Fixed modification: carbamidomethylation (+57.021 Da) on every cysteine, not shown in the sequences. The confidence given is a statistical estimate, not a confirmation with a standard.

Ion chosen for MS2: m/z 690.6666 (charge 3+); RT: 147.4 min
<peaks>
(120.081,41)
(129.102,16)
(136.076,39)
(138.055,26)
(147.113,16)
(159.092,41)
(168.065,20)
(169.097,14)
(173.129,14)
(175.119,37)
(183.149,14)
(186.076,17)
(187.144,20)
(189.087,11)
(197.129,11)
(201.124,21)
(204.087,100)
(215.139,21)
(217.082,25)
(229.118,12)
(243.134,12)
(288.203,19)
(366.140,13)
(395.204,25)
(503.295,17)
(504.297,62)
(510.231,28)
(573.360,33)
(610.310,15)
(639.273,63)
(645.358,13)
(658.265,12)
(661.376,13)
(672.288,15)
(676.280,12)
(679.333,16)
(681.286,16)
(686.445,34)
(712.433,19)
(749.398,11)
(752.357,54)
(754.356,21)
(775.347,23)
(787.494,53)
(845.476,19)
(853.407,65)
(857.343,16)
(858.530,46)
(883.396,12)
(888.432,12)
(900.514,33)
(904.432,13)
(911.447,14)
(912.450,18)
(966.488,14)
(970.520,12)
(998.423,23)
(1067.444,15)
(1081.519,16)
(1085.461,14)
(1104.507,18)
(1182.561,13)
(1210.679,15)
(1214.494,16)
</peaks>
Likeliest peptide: SDSDASLVITDLTLEDYGR, high
Formula: C87H140N22O36 | Monoisotopic mass: 2068.9801 Da | Share of listed intensity explained: 28% | Bond coverage: 11 of 18 | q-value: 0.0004 | Species: Homo sapiens | Neutral mass: 2068.978 Da | Order not shown by the fragments: S1-L7, Y17-G18
Assigned peaks: y7 at 853.407; y5 at 639.273; y6 at 752.357; Y immonium at 136.076; y1 at 175.119; y4 at 510.231; y3 at 395.204; b8 at 775.347; b11 at 1104.507; y9 at 1081.519; y8 at 966.488; y10 at 1182.561; b7 at 676.280; b9 at 888.432; b7-H2O at 658.265

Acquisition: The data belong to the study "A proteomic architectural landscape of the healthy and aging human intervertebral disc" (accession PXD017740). In terms of species, the sample is from Homo sapiens. Recorded for this sample: material: intervertebral disc; extract: 4M guanidine hydrochloride extract, tryptic peptides; fraction: high pH reversed-phase fraction 2. Cleavage enzyme: trypsin. Spectra were acquired by HCD fragmentation; the instrument was Orbitrap Fusion Lumos.